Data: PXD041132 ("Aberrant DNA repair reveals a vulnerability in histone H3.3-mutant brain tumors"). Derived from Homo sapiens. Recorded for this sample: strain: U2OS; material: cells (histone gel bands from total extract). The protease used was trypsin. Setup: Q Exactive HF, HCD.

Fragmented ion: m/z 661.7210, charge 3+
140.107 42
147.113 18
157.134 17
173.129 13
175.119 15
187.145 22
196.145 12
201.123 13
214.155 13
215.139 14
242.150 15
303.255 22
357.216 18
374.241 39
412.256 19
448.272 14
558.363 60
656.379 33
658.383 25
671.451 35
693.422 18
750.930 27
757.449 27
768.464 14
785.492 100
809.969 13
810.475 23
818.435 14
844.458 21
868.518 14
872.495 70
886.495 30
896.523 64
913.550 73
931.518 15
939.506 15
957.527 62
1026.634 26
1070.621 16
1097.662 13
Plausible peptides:
1) IKDLSTVEALQNLK[+56.0262]NLK (probable)
Modifications: propionylation on K14 | Chemical formula: C88H155N23O28 | Calculated monoisotopic mass: 1982.1412 Da | Precursor mass error: -0.0 ppm | Explained intensity: 64% | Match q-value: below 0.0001 | Protein's organism: Homo sapiens | Precursor neutral mass: 1982.141 Da | Residues the ladder does not order: I1-D3, L4-T6, N15-L16
Peak labels: 147.113 = y1; 374.241 = y3; 558.363 = y4; 671.451 = y5; 785.492 = y6; 913.550 = y7; 1026.634 = y8; 1097.662 = y9; 357.216 = b3; 658.383 = b6; 757.449 = b7; 886.495 = b8; 957.527 = b9; 1070.621 = b10; 768.464 = y6-NH3; 896.523 = y7-NH3; 939.506 = b9-H2O; 173.129 = internal LS-CO; 201.123 = internal LS; 214.155 = internal LQ-CO; 242.150 = internal LQ; 412.256 = internal NLK[+56.0262]